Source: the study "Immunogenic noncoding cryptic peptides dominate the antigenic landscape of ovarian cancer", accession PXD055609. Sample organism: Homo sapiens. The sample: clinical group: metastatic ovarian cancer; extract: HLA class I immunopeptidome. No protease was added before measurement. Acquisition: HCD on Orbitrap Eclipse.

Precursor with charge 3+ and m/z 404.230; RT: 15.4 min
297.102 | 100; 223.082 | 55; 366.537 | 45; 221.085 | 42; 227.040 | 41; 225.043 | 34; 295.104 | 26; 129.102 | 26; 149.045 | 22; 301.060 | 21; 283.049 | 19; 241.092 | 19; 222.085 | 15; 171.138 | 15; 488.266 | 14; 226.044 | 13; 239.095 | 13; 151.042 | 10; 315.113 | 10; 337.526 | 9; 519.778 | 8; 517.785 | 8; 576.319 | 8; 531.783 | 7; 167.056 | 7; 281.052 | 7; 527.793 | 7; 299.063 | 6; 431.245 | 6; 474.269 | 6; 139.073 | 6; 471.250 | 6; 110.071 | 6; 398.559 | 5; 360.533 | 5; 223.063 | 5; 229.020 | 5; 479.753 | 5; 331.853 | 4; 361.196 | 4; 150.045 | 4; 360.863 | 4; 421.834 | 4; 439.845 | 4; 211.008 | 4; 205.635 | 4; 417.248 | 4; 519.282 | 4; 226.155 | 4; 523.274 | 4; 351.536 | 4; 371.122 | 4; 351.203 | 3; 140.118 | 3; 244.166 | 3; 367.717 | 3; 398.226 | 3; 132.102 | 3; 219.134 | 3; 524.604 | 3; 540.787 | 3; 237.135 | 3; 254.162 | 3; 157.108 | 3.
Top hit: RPRSPRQNSI
Match confidence: probable
PTMs: none
Formula: C49H87N21O15
Monoisotopic mass: 1209.6691 Da
Intensity explained: 8%
Bonds covered: 5 of 9
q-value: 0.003
Source protein: Ataxin-2 (ATXN2, Q99700)
Position in protein: 689-698
Species: Homo sapiens
Precursor neutral mass: 1209.668 Da
Fragment matches: 132.102 is y1 | 205.635 is b3^2+ | 219.134 is y2 | 237.135 is b2-NH3 | 254.162 is b2 | 398.226 is prec-H2O^3+ | 398.559 is prec-NH3^3+ | 431.245 is b7-NH3^2+ | 488.266 is b8-NH3^2+ | 519.282 is y9-NH3^2+ | 527.793 is y9^2+ | 531.783 is b9-NH3^2+